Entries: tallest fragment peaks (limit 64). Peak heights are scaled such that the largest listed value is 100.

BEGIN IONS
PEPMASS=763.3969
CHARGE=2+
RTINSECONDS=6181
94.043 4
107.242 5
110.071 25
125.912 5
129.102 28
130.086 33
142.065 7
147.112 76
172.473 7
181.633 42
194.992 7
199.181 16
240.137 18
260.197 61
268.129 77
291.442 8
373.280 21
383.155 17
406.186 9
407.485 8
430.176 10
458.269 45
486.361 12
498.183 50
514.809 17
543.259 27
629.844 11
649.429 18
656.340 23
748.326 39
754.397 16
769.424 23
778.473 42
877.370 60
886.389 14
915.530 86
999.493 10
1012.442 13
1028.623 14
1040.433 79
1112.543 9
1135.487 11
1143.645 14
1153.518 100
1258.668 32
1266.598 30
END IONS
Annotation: 147.112: y1 +K; 260.197: y2 +L; 373.280: y3 +L; 486.361: y4 +L; 649.429: y5 +Y; 778.473: y6 +E; 915.530: y7 +H; 458.269: y7^2; 1028.623: y8 +I; 514.809: y8^2; 1143.645: y9 +D; 1258.668: y10 +D; 629.844: y10^2; 268.129: b3 +AD(-h2o)V; 383.155: b4 +D; 498.183: b5 +D; 748.326: b7 +IH; 877.370: b8 +E; 1040.433: b9 +Y; 1153.518: b10 +L; 1266.598: b11 +L; 129.102: y1-18; 130.086: y1-17; 240.137: a3; 1012.442: a9; 754.397: p-18^2; 430.176: int(HEY); 543.259: int(IHEY); 110.071: imm H
Matches:
#1 AD(-h2o)VDDIHEYLLLK, probable
PTMs: dehydration on D2
Calculated mass: 1524.7824 Da
Intensity explained: 84%
Measured neutral mass: 1524.779 Da
Order taken from the database: A1-V3

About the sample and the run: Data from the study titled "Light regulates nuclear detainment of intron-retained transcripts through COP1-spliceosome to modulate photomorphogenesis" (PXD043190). Derived from Arabidopsis thaliana. Proteolysis: trypsin. The spectra come from Orbitrap Fusion, and fragmentation was by HCD.